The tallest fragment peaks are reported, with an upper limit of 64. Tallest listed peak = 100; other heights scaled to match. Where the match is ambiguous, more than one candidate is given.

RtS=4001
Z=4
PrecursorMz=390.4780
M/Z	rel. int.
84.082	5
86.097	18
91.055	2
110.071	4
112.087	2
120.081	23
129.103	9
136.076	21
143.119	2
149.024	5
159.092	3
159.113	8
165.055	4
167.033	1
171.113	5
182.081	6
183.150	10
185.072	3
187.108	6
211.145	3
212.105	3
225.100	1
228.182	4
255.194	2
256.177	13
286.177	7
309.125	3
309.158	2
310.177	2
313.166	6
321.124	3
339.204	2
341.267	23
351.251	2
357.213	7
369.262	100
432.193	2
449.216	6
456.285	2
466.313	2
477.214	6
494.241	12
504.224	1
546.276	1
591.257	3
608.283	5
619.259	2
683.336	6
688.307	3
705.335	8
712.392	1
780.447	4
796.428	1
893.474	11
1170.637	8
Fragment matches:
| m/z | ion |
|---|---|
| 182.081 | y1 +Y |
| 546.276 | y4 +RAH |
| 683.336 | y5 +H |
| 796.428 | y6 +L |
| 893.474 | y7 +P |
| 187.108 | b2 +SV |
| 286.177 | b3 +V |
| 357.213 | b4 +A |
| 456.285 | b5 +V |
| 339.204 | b4-H2O |
| 159.113 | a2 |
| 86.097 | L/I immonium |
| 110.071 | H immonium |
| 112.087 | R-NH3 immonium |
| 136.076 | Y immonium |
Proposed peptides:
* SVVAVPLPLHRAHY	99%
Mods: none
Elemental formula: C73H115N21O17
Theoretical neutral mass: 1557.8780 Da
Intensity explained: 25%
Bond coverage: 9 of 13
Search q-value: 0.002
Protein: Alpha-2-HS-glycoprotein (AHSG, P12763)
Species: Bos taurus

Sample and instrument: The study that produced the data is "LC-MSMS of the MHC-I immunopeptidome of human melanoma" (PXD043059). The biological material was derived from Homo sapiens. Conditions of this sample: extract: MHC class I immunoprecipitated peptides. The peptides were measured without protease digestion. The instrument was orbitrap.